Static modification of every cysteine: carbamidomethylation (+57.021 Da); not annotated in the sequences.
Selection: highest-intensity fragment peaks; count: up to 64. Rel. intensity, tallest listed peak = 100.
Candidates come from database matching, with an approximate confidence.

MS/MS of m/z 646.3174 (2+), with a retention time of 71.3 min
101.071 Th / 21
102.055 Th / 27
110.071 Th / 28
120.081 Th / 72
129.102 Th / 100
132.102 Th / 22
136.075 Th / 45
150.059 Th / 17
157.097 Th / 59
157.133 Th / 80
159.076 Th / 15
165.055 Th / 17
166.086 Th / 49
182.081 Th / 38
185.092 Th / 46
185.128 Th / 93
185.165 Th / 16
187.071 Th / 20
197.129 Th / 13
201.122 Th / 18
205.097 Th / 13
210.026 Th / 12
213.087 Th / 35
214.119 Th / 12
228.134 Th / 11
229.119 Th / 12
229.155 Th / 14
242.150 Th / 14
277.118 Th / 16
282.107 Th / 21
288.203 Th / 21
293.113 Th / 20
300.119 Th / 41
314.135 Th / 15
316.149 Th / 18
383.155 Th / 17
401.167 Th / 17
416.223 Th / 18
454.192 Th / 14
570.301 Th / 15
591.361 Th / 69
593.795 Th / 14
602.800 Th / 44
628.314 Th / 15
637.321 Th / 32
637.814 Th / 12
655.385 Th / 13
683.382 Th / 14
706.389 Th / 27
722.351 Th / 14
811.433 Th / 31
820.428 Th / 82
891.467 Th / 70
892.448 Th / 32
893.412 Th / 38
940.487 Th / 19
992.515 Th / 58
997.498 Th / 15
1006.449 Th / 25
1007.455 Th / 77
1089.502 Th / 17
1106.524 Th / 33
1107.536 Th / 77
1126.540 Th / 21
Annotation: 120.081 (imm F), 132.102 (y1), 157.097 (a2), 185.092 (b2), 205.097 (int GF), 213.087 (int PD), 282.107 (b3-H2O), 288.203 (y2), 300.119 (b3), 314.135 (int PDT), 383.155 (b4-H2O), 401.167 (b4), 454.192 (b5-H2O), 591.361 (y5), 593.795 (y11-H2O 2+), 602.800 (y11 2+), 706.389 (y6), 820.428 (y7), 891.467 (y8), 992.515 (y9), 1107.536 (y10)
Possible peptides:
* SPDTANDGFVRL: 99%
Formula: C55H86N16O20
Monoisotopic mass: 1290.6204 Da
Mass error: -0.1 ppm
Intensity explained: 42%
Observed mass: 1290.620 Da

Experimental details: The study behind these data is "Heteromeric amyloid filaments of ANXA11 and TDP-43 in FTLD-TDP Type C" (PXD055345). Source organism: Homo sapiens. Sample conditions: material: prefrontal cortex, sarkosyl-insoluble filament extract; clinical group: FTLD-TDP type C; extract: sarkosyl-insoluble, chymotrypsin digest; fraction: 1. The digestion used chymotrypsin. The instrument in this experiment was Q Exactive Plus; ions were fragmented by HCD.